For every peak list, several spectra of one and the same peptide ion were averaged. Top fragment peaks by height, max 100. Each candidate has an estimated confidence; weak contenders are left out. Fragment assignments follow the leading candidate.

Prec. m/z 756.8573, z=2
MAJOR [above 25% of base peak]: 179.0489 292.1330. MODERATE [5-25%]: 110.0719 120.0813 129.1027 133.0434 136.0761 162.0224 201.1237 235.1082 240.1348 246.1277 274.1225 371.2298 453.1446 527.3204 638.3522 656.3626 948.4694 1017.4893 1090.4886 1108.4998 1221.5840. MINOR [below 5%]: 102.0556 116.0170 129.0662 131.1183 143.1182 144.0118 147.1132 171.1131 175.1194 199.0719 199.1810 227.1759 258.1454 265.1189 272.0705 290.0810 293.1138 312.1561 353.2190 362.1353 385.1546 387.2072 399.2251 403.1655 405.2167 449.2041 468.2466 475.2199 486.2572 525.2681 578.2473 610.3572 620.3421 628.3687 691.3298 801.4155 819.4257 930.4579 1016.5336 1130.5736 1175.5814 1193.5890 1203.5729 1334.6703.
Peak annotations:
102.0556,a1+
133.0434,imm(C(cam))
136.0761,imm(Y)
143.1182,internal GL-CO
171.1131,internal GL
179.0489,y1+
199.1810,internal IL-CO
227.1759,internal IL
240.1348,b2-H2O+
258.1454,b2+
265.1189,internal YE-CO
272.0705,internal EC[+57.0215]-H2O
274.1225,y2-H2O+
290.0810,internal EC[+57.0215]
292.1330,y2+
293.1138,internal YE
353.2190,b3-H2O+
371.2298,b3+
385.1546,internal EC[+57.0215]I-H2O
387.2072,y3-H2O+
399.2251,internal LDGL
403.1655,internal EC[+57.0215]I
405.2167,y3+
449.2041,internal DGLY
453.1446,internal YEC[+57.0215]
468.2466,b4-H2O+
486.2572,b4+
525.2681,b5-H2O+
628.3687,a6+
638.3522,b6-H2O+
656.3626,b6+
801.4155,b7-H2O+
819.4257,b7+
930.4579,b8-H2O+
948.4694,b8+
1090.4886,b9-H2O+
1108.4998,b9+
1193.5890,a10+
1203.5729,b10-H2O+
1221.5840,b10+
1334.6703,b11+
Rank 1: EKLDGLYEC[+57.0215]ILC[+57.0215]
Posterior probability: 0.99
Calculated monoisotopic mass: 1511.7000 Da
Explained intensity: 75%
Bond coverage: 9 of 11
Protein match: Succinate dehydrogenase iron-sulfur subunit (sdhB, P07014)
Residues: 141-152
Protein's organism: Escherichia coli

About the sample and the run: The specimen is from Escherichia coli. The peptide ions were fragmented by HCD.